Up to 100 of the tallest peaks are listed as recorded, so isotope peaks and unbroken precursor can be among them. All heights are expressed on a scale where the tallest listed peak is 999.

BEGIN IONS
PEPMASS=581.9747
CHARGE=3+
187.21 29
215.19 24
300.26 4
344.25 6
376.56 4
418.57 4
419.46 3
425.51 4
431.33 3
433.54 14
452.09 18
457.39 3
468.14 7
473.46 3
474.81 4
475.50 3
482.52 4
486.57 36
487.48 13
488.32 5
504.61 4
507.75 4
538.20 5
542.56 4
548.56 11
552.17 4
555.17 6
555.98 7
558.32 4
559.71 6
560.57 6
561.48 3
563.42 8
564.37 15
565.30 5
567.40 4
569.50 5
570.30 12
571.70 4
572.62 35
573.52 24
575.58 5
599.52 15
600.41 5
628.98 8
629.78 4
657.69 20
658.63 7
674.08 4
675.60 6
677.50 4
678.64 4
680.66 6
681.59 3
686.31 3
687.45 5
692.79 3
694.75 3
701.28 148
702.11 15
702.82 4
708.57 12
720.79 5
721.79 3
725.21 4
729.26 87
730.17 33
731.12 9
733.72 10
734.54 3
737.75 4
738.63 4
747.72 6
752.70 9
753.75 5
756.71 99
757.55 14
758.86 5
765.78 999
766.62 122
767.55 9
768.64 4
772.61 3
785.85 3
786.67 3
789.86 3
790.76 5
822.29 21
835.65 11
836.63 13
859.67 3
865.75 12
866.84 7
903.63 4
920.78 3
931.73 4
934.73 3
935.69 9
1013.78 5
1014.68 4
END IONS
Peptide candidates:
#1 TLESGFHIM[Oxidation]IPLVDR: 0.90
PTMs: oxidation on M9; Intensity explained: 62%; Order not fixed by the main ion series: S4-H7, I8-R15
Fragment assignments: a2 187.21, b2 215.19, y8^2+ 486.57, y12^2+ 701.28, y13-H2O^2+ or y13-NH3^2+ 756.71, y13^2+ 765.78, y14^2+ 822.29

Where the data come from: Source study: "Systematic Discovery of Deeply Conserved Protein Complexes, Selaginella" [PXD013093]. Origin (species): Selaginella moellendorffii. Experimental condition: run type: fraction series; material: green tissue; extract: native protein extract, size exclusion chromatography; fraction: SEC fraction 04. The peptides result from digestion with trypsin. The experiment used Orbitrap Fusion Lumos as its mass spectrometer. Expect fragment mass errors of up to 0.5 m/z.